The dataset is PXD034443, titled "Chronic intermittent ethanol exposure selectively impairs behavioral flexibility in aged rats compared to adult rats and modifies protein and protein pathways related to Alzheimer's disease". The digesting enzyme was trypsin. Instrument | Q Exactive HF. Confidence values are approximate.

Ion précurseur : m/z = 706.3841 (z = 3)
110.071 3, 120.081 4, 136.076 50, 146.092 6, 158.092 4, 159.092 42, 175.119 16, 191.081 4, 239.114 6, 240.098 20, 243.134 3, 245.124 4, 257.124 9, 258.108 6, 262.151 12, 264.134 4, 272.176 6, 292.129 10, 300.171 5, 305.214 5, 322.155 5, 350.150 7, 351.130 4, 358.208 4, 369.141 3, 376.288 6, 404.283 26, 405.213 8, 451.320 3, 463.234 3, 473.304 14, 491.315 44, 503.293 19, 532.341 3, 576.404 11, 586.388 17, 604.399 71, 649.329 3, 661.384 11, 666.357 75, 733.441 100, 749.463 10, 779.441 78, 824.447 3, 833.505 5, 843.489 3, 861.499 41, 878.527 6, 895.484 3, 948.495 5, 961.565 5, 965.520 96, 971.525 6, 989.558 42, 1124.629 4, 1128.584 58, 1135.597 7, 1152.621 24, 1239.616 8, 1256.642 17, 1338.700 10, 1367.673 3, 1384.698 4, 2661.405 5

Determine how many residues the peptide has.
14 amino acid residues.

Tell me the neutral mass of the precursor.
Computed: 2116.130 Da. Method: (m/z − 1.00728) × 3.

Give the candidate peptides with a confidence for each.
(tmtpro)-VSLEQQYWLYQLSR
Probability correct: 0.99
Also possible: none found

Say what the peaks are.
175.119 (y_1), 262.151 (y_2), 503.293 (y_4), 666.357 (y_5), 779.441 (y_6), 965.520 (y_7), 1128.584 (y_8), 1256.642 (y_9), 1384.698 (y_10), 404.283 (b_1), 491.315 (b_2), 604.399 (b_3), 733.441 (b_4), 861.499 (b_5), 989.558 (b_6), 1152.621 (b_7), 1338.700 (b_8), 158.092 (y_1-17), 245.124 (y_2-17), 358.208 (y_3-17), 649.329 (y_5-17), 948.495 (y_7-17), 1239.616 (y_9-17), 1367.673 (y_10-17), 473.304 (b_2-18), 586.388 (b_3-18), 843.489 (b_5-18), 1135.597 (b_7-17), 376.288 (a_1), 576.404 (a_3), 833.505 (a_5), 961.565 (a_6), 1124.629 (a_7), 240.098 (EQ-18 internal), 243.134 (LE internal), 257.124 (QQ internal), 258.108 (EQ internal), 264.134 (QY-28 internal), 272.176 (WL-28 internal), 292.129 (QY internal), 300.171 (WL internal), 322.155 (YW-28 internal), 350.150 (YW internal), 405.213 (LYQ internal), 463.234 (YWL internal), 136.076 (immonium Y), 159.092 (immonium W), 305.214 (whole tag)

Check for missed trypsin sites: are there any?
Missed sites: 0.

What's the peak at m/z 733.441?
The peak at m/z 733.441 comes from b_4, that is, the first 4 residues (VSLE), charge 1+.